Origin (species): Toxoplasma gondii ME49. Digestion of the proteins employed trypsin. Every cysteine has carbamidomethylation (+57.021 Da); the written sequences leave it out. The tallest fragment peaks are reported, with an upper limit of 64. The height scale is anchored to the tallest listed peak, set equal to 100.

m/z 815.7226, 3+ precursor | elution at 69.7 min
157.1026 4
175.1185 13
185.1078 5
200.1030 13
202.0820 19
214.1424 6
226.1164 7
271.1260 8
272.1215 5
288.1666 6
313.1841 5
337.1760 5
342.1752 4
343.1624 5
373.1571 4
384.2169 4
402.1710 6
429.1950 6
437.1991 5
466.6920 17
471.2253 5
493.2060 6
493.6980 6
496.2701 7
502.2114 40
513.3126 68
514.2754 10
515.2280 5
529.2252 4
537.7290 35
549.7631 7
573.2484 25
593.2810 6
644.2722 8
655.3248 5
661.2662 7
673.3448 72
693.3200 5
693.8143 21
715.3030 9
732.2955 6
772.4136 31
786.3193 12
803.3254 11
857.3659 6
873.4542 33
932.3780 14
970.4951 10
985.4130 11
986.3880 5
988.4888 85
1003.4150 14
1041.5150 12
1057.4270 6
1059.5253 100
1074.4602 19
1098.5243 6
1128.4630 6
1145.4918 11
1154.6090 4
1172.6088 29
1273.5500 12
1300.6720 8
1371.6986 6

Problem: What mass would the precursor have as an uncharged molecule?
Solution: With 1.00728 as the proton mass, (m/z − 1.00728) × 3 = 2444.146 Da.

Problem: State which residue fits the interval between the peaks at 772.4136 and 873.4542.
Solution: The gap amounts to 101.0406; the matching residue is threonine (T) at residue mass 101.0477.

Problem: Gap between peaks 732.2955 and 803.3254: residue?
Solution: Difference 71.0299, in line with alanine (A) (residue mass 71.0371).

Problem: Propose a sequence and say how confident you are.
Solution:
1. NSSPQM(+15.99)AAEAAAQLADTVCPQIR: 0.99

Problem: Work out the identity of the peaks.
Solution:
m/z 175.12: y(1) +R
m/z 513.31: y(4) +PQI
m/z 673.34: y(5) +C
m/z 337.18: y(5)^2
m/z 772.41: y(6) +V
m/z 873.45: y(7) +T
m/z 988.49: y(8) +D
m/z 1059.53: y(9) +A
m/z 1172.61: y(10) +L
m/z 1300.67: y(11) +Q
m/z 1371.70: y(12) +A
m/z 202.08: b(2) +NS
m/z 661.27: b(6)
m/z 732.30: b(7) +A
m/z 803.33: b(8) +A
m/z 932.38: b(9) +E
m/z 1003.42: b(10) +A
m/z 1074.46: b(11) +A
m/z 1145.49: b(12) +A
m/z 1273.55: b(13) +Q
m/z 1041.52: y(9)-H2O
m/z 1154.61: y(10)-H2O
m/z 786.32: b(8)-NH3
m/z 985.41: b(10)-H2O
m/z 986.39: b(10)-NH3
m/z 1057.43: b(11)-NH3
m/z 1128.46: b(12)-NH3
m/z 200.10: int AQ
m/z 226.12: int PQ
m/z 272.12: int SSP
m/z 342.18: int AAAQ
m/z 343.16: int AAEA
m/z 373.16: int PQM(+15.99)
m/z 515.23: int PQM(+15.99)AA
m/z 644.27: int PQM(+15.99)AAE

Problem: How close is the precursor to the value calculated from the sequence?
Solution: Referenced to the computed m/z of 815.7214, the error is +1.5 ppm.

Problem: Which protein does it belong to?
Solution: Splicing factor Cactin (TGME49_244380, S8GPP8), residues 274 to 296.